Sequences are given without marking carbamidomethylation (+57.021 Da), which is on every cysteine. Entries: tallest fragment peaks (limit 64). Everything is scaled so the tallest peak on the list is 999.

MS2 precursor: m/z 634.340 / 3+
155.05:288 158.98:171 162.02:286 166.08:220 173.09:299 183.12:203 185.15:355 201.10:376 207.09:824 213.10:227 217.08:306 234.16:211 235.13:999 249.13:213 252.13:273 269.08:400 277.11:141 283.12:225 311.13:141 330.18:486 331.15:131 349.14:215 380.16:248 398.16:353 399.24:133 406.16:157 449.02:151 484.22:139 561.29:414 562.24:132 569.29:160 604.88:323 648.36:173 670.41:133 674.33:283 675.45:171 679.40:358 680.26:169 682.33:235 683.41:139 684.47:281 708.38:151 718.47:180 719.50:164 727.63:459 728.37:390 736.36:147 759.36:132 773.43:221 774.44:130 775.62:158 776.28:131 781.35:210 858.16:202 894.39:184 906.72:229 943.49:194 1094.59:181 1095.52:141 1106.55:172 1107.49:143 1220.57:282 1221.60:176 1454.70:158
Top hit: FSLVPHNYGLVLYENK[Label:13C(6)15N(2)] - secure, 99%
Molecular formula: C84[13C]6H133N19[15N]2O24 | Calculated mass: 1899.9974 Da | From protein: Protein Niban 2 (NIBAN2, Q96TA1) | Location: 89-104
Assignments:
155.05 288 y1
158.98 171 none
162.02 286 none
166.08 220 none
173.09 299 none
183.12 203 none
185.15 355 none
201.10 376 none
207.09 824 a2
213.10 227 none
217.08 306 b2-18
234.16 211 none
235.13 999 b2
249.13 213 none
252.13 273 y2-17
269.08 400 y2
277.11 141 none
283.12 225 none
311.13 141 none
330.18 486 b3-18
331.15 131 none
349.14 215 none
380.16 248 y3-18
398.16 353 y3
399.24 133 y3+i
406.16 157 none
449.02 151 none
484.22 139 none
561.29 414 y4
562.24 132 y4+i
569.29 160 none
604.88 323 none
648.36 173 none
670.41 133 none
674.33 283 y5
675.45 171 none
679.40 358 y11^2
680.26 169 none
682.33 235 none
683.41 139 none
684.47 281 none
708.38 151 none
718.47 180 none
719.50 164 none
727.63 459 y12^2
728.37 390 none
736.36 147 none
759.36 132 none
773.43 221 y6
774.44 130 y6+i
775.62 158 none
776.28 131 none
781.35 210 none
858.16 202 none
894.39 184 none
906.72 229 none
943.49 194 y8
1094.59 181 none
1095.52 141 none
1106.55 172 y9
1107.49 143 y9+i
1220.57 282 y10
1221.60 176 y10+i
1454.70 158 y12

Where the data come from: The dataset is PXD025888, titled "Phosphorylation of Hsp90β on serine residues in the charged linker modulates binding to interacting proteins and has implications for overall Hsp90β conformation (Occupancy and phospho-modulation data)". Sample origin: Homo sapiens. Instrument of acquisition: Orbitrap Fusion. Fragment tolerance: 0.5 m/z.